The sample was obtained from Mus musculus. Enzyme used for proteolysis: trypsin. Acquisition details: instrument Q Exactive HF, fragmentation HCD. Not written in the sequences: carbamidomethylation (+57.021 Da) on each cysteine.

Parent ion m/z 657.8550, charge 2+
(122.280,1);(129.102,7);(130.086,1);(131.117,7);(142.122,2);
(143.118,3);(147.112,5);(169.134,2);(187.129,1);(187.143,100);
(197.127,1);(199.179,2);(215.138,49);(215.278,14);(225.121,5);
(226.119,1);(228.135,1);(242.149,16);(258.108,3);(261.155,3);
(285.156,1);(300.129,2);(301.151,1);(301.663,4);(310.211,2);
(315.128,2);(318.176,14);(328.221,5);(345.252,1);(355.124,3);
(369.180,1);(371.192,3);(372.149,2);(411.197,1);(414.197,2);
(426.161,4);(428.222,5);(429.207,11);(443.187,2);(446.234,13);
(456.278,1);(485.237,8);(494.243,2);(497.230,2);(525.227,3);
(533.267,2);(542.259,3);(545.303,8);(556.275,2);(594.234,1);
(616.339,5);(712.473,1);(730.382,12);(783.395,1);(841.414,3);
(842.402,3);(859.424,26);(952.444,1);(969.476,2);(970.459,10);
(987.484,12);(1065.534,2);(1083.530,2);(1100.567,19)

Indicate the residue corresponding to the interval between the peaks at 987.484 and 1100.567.
It works out to 113.083, which fits leucine or isoleucine (L/I) (residue mass 113.084).

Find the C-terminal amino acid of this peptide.
Lysine, K.

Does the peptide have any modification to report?
Negative.

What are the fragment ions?
147.112 y1
261.155 y2
318.176 y3
446.234 y4
545.303 y5
616.339 y6
730.382 y7
859.424 y8
987.484 y9
494.243 y9²⁺
1100.567 y10
215.138 b2
328.221 b3
456.278 b4
129.102 y1-H2O
130.086 y1-NH3
301.151 y3-NH3
428.222 y4-H2O
429.207 y4-NH3
841.414 y8-H2O
842.402 y8-NH3
969.476 y9-H2O
970.459 y9-NH3
485.237 y9-H2O²⁺
1083.530 y10-NH3
197.127 b2-H2O
310.211 b3-H2O
187.143 a2
228.135 internal-VQ
242.149 internal-LQ
258.108 internal-QE
285.156 internal-NAV
300.129 internal-QGN
315.128 internal-ENA
371.192 internal-LQE
372.149 internal-QEN
414.197 internal-ENAV
443.187 internal-QENA

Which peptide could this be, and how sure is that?
1. TILQENAVQGNK [secure]

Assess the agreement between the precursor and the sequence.
From the calculated m/z, 657.8542, an error of +1.2 ppm follows.

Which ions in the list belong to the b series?
b2, b3 and b4.